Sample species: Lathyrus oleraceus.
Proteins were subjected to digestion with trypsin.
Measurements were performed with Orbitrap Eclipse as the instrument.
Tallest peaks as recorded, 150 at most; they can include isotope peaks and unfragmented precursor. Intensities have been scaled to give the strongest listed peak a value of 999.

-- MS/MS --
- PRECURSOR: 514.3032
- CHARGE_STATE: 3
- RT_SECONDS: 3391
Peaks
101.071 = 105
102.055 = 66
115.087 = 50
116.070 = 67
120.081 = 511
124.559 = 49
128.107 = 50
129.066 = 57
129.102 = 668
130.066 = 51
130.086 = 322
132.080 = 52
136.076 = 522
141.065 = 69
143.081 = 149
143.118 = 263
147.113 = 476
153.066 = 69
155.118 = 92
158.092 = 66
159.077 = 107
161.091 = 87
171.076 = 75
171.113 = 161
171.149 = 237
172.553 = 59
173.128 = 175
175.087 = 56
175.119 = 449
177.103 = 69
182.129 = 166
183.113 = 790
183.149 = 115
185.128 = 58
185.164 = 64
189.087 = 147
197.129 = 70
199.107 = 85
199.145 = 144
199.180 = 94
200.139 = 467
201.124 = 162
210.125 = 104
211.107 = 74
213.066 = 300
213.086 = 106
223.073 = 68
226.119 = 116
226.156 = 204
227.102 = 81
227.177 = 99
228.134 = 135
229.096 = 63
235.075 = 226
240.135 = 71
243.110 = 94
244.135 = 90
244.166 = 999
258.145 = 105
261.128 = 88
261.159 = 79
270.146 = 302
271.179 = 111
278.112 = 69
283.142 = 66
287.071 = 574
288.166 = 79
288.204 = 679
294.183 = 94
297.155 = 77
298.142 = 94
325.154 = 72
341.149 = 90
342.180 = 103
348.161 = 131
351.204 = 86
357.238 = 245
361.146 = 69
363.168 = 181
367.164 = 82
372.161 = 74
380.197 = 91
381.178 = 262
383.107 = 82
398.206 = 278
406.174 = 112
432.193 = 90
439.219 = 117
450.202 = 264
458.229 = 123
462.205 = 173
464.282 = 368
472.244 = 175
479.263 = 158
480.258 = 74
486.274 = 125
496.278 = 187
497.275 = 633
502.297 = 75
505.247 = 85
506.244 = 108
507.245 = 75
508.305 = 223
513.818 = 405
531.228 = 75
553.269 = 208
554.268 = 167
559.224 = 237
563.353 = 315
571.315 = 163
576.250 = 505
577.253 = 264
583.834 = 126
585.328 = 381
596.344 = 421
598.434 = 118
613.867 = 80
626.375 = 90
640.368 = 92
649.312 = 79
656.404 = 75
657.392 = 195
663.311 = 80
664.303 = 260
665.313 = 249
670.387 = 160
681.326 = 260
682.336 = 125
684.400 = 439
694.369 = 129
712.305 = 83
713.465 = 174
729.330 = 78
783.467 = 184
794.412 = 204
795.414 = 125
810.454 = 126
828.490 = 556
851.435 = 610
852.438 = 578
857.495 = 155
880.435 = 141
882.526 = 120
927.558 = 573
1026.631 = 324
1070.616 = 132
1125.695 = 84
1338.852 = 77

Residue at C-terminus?
Lysine, K.

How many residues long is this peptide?
Number of residues: 14.

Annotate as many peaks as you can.
147.113 y1 | 244.166 y2 | 598.434 y5 | 713.465 y6 | 357.238 y6(2+) | 828.490 y7 | 927.558 y8 | 464.282 y8(2+) | 1026.631 y9 | 1125.695 y10 | 563.353 y10(2+) | 657.392 y12(2+) | 228.134 b2 | 129.102 y1-18 | 130.086 y1-17 | 226.156 y2-18 | 210.125 b2-18 | 211.107 b2-17 | 297.155 b3-18 | 298.142 b3-17 | 398.206 b4-18 | 497.275 b5-18 | 596.344 b6-18 | 583.834 b11-18(2+) | 640.368 b12-18(2+) | 101.071 a1 | 200.139 a2 | 508.305 prec-18(3+) | 458.229 internal VDDK | 472.244 internal DDKI

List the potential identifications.
QVSTVVVDDKIIPK, confident
Probable co-eluting peptide: SM[Oxidation]LNNLGLQNYEK, charge 3, m/z 513.92; its peaks: 235.075 b2 | 348.161 b3 | 439.219 y3 | 462.205 b4 | 553.269 y4 | 576.250 b5 | 681.326 y5 | 794.412 y6 | 851.435 y7